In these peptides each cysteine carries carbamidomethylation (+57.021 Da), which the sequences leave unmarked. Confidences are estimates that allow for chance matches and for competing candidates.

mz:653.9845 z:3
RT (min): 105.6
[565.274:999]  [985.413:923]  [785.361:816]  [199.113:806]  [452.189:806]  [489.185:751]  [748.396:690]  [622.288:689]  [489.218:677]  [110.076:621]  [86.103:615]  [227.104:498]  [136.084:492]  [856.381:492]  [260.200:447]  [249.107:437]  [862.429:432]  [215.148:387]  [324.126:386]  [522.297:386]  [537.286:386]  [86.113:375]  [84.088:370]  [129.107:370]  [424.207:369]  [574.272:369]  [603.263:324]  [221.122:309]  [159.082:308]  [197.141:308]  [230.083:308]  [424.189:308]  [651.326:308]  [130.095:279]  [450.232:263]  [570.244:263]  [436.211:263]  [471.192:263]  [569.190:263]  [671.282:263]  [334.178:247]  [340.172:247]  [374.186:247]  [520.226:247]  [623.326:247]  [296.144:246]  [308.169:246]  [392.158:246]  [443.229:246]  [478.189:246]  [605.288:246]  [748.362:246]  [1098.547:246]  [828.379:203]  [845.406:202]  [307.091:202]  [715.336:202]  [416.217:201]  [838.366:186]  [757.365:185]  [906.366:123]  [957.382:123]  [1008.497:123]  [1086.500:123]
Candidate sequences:
1) DAQHLGYAELNPEFDIK	0.99
Formula: C88H130N22O29 | Theoretical neutral mass: 1958.9374 Da | Cleavages seen: 11 of 16 | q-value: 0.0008 | Neutral mass: 1958.932 Da
Annotation:
- 159.082: a2
- 260.200: y2
- 308.169: HLG internal
- 334.178: LGY internal
- 424.189: a4
- 452.189: b4
- 522.297: y4
- 537.286: a5
- 565.274: b5
- 605.288: b6-NH3
- 622.288: b6
- 651.326: y5
- 748.396: y6
- 757.365: a7
- 785.361: b7
- 838.366: b8-H2O
- 845.406: y7-NH3
- 856.381: b8
- 862.429: y7
- 985.413: b9
- 1098.547: b10

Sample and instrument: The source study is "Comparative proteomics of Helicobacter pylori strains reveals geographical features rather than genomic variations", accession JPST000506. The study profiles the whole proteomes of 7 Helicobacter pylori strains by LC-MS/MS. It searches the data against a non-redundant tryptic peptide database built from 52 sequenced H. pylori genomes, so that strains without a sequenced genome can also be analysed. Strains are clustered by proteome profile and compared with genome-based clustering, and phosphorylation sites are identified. Conditions of this sample: organism: Helicobacter pylori. Enzymatic digestion was performed using trypsin.